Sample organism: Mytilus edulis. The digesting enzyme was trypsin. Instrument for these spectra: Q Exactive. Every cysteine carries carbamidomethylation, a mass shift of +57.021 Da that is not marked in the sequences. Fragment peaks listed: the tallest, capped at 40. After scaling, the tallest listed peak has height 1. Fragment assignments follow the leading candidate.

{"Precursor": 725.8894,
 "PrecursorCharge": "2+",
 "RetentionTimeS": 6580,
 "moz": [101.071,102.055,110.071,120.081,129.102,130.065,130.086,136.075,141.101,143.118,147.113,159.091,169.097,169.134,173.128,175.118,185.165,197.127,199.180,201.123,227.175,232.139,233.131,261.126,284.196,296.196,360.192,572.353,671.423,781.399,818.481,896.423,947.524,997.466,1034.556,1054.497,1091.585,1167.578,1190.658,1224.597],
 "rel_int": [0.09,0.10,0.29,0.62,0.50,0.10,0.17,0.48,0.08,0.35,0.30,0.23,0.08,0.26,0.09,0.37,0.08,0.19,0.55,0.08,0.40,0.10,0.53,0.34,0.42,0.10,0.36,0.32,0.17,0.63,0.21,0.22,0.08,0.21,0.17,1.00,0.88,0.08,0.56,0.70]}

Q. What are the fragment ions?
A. y1 175.118, y6 781.399, y7 896.423, y8 997.466, y9 1054.497, y10 1167.578, y11 1224.597, b2 227.175, b3 284.196, a2 199.180, imm Y 136.075

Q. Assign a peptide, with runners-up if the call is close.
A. LLGIGTN[Deamidated]GCYLIR
Conf.: 0.99